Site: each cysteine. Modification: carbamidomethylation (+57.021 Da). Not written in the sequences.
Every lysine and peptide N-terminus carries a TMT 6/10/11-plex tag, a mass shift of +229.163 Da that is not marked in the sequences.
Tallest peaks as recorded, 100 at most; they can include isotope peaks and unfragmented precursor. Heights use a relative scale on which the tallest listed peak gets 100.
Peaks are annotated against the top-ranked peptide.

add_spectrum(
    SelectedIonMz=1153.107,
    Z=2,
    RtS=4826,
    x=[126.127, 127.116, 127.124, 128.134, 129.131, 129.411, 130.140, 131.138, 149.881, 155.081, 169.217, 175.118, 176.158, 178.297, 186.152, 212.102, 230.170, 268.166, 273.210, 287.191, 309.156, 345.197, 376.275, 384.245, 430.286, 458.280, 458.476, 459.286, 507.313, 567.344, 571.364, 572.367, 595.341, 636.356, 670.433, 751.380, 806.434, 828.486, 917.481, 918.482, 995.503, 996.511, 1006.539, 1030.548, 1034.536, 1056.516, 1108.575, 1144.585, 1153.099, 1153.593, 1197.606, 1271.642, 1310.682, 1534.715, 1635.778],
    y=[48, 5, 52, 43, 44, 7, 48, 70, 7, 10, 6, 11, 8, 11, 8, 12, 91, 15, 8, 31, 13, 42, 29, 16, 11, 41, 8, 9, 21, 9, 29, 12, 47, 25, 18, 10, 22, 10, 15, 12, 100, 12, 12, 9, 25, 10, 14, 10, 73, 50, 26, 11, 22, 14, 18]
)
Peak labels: y6 (995.50) | tag ion (230.17) | precursor 2+ (1153.10) | tag reporter (131.14) | tag reporter (127.12) | precursor 2+ iso1 (1153.59) | tag reporter (126.13) | tag reporter (130.14) | b4 (595.34) | tag reporter (129.13) | tag reporter (128.13) | b1 (287.19) | y1 (376.28) | b9 (1197.61) | b8 (1034.54) | y3 (636.36) | b10 (1310.68) | b6 (806.43) | y2 (507.31) | b2 (384.25) | y7 (1108.58) | internal PPN (309.16) | y6 iso1 (996.51) | internal PN (212.10) | y8 (1271.64) | precursor-NH3 2+ (1144.59) | y4 (751.38) | a4 (567.34)
Best candidate: GPPNPNVEYIPFDEMK
Match confidence: fairly high, 90%
Modifications: only the fixed ones; Formula: C100[13C]8H163N21[15N]2O30S; Backbone bonds with an ion: 11 of 15; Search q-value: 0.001; Neutral mass: 2304.199 Da; Order not fixed by the main ion series: P3-N4, P5-N6, V7-E8, P11-F12

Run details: Species in the dataset: Homo sapiens and Mus musculus. The sample: method: TMT isobaric labelling, high pH reversed-phase fractionation, nanoLC-MS/MS DDA; fraction: fraction 11. Proteolysis was carried out with trypsin. Acquired with HCD fragmentation.